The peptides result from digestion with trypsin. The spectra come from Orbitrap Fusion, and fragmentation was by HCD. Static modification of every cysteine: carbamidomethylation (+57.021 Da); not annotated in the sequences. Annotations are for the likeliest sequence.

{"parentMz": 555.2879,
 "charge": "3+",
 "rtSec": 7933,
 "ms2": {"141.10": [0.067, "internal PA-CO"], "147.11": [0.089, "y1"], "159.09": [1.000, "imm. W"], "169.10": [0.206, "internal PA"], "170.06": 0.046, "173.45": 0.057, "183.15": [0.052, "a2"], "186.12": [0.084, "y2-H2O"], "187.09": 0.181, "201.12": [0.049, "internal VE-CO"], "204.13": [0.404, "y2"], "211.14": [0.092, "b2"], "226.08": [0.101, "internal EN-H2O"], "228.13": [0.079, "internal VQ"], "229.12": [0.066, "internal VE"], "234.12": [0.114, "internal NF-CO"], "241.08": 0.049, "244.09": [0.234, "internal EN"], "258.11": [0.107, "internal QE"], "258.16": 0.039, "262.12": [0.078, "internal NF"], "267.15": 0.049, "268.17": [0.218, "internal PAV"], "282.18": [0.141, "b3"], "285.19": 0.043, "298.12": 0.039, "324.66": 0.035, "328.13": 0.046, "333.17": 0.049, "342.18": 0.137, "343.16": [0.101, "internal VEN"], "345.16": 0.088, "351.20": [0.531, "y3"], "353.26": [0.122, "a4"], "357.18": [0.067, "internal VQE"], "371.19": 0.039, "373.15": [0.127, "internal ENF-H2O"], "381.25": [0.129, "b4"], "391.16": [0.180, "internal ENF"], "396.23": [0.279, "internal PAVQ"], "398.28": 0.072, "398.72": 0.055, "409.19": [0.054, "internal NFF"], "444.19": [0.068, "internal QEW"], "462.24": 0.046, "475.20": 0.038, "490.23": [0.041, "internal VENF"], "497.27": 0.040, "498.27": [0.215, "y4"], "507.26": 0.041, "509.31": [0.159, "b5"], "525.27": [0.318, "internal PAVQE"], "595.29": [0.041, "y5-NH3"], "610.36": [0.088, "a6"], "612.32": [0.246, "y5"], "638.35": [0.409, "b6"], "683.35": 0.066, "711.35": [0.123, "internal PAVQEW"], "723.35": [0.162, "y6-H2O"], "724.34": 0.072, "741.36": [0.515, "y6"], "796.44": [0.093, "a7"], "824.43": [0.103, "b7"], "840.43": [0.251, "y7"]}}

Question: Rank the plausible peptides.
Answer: IPAVQEWVENFFGK - 99%

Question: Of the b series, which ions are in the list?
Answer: b2, b3, b4, b5, b6 and b7.

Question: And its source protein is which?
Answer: Chaperone protein DnaK (dnaK, Q8RH05), residues 317 to 330.

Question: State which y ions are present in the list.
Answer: y1, y2, y3, y4, y5, y6 and y7.

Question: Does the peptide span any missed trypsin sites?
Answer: Zero.